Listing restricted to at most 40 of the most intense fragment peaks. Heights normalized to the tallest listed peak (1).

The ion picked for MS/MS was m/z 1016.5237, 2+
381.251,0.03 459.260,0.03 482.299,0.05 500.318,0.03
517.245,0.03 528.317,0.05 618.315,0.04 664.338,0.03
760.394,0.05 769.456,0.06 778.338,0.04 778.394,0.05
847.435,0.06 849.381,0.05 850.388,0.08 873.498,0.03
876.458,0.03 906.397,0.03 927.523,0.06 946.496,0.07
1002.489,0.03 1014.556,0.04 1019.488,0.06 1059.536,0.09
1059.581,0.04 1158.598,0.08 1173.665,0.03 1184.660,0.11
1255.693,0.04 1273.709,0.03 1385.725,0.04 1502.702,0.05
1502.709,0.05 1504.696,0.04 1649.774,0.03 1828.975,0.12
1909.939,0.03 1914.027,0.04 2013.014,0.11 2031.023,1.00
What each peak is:
y(6)	618.32
y(8)	760.39
y(9)	847.44
y(10)	946.50
y(11)	1059.58
y(13)-H2O	1255.69
y(13)	1273.71
Suggested sequence: TSDPALC(+71.04)TLIVSAAADSAVR 0.90
Molecular formula: C85H146N24O31S; Calculated monoisotopic mass: 2031.0307 Da; Share of listed intensity explained: 11%; Cleavages seen: 6 of 19; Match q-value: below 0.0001; From protein: Elongator complex protein 2 (ELP2, Q6IA86); Protein's organism: Homo sapiens; Measured neutral mass: 2031.033 Da; Order taken from the database: T1-C7, T8-L9, A15-R20
Probably co-isolated: GM(+15.99)PFSELAGLSGTPEGLVVR, 2+, precursor 1017.02. Ions: y(7) 769.46, b(8) 849.38, b(9) 906.40, y(9) 927.52, y(10) 1014.56, b(10) 1019.49, y(12) 1184.66, y(18) 1828.98

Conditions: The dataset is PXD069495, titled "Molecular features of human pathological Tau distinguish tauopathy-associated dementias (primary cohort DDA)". The biological source of the sample is Homo sapiens. Sample details: material: cerebral cortex; clinical group: chronic traumatic encephalopathy; extract: sarkosyl-insoluble fraction. The digesting enzyme was trypsin. Recorded on timsTOF Pro.